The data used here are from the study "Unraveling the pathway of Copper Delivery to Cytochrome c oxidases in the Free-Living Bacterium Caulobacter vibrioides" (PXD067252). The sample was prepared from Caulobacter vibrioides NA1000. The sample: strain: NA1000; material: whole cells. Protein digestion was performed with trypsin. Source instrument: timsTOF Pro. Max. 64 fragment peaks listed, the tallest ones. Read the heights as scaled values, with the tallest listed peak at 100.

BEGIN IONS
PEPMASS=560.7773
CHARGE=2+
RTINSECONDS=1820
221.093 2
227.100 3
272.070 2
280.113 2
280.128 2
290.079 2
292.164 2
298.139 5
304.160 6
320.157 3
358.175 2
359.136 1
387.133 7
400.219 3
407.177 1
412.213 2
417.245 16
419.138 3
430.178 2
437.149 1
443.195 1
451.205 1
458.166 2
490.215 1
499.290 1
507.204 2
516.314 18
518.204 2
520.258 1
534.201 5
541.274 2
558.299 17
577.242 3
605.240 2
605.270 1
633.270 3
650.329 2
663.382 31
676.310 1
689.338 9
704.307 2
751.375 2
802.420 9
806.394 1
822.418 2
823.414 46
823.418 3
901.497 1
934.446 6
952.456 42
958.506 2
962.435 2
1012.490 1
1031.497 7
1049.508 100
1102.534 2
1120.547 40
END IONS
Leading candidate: APEC[+57.0215]FVIER
P(correct): 99%
Other candidates: nothing close
PTMs: carbamidomethylation on C4; Elemental formula: C49H77N13O15S; Precursor mass error: +1.6 ppm; Protein's organism: Caulobacter vibrioides; Residues the ladder does not order: E8-R9
Fragment assignments: 227.100: int PE | 272.070: int EC[+57.0215]-H2O | 280.128: b3-H2O | 290.079: int EC[+57.0215] | 298.139: b3 | 304.160: y2 | 387.133: int PEC[+57.0215] | 400.219: y3-NH3 | 407.177: int C[+57.0215]FV | 412.213: y6(2+) | 417.245: y3 | 419.138: int EC[+57.0215]F-H2O | 430.178: a4 | 437.149: int EC[+57.0215]F | 458.166: b4 | 499.290: y4-NH3 | 516.314: y4 | 520.258: int C[+57.0215]FVI | 534.201: int PEC[+57.0215]F | 577.242: a5 | 605.240: b5 | 633.270: int PEC[+57.0215]FV | 663.382: y5 | 676.310: a6 | 704.307: b6 | 806.394: y6-NH3 | 823.414: y6 | 934.446: y7-H2O | 952.456: y7 | 1031.497: y8-H2O | 1049.508: y8 | 1120.547: prec
Likely interfering peptide: YGVLMPNTAR (2+), giving 221.093: b2 | 558.299: y5 | 689.338: y6 | 802.420: y7 | 901.497: y8